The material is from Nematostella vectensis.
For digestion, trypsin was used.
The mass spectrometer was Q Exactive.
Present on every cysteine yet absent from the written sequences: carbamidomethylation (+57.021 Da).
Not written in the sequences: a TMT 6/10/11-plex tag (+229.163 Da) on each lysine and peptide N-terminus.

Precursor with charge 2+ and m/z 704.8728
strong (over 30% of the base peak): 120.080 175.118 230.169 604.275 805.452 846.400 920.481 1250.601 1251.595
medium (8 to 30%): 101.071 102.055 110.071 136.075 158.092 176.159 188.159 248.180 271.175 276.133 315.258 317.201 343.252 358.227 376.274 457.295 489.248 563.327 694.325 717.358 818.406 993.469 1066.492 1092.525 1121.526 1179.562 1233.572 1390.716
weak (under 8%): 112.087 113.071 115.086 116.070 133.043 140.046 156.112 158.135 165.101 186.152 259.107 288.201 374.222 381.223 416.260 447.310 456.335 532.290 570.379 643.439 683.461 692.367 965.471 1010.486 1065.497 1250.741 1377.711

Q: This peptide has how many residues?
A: Residues: 10.

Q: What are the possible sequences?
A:
1. SGDDIEFQLR (90%)

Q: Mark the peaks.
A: whole tag 230.17; y1 175.12; b4 604.28; b6 846.40; y6 805.45; immonium F 120.08; y7 920.48; b3 489.25; y4 563.33; b5 717.36; y1-NH3 158.09; b7 993.47; b8 1121.53; y9 1092.53; immonium Q 101.07; FQ internal 276.13; b1 317.20; y2-NH3 271.18; immonium E 102.06; a6 818.41; immonium R-NH3 112.09; a7 965.47; y2 288.20; y3 416.26; y5 692.37; b2 374.22

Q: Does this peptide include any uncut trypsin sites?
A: No missed sites.

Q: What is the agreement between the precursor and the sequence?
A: Referenced to the computed m/z of 704.8671, the error is +8.1 ppm.

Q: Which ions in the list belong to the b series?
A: b1, b2, b3, b4, b5, b6, b7 and b8.

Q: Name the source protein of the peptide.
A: Uncharacterized protein (NEMVEDRAFT_v1g222726, A7T5T9), residues 375 to 384.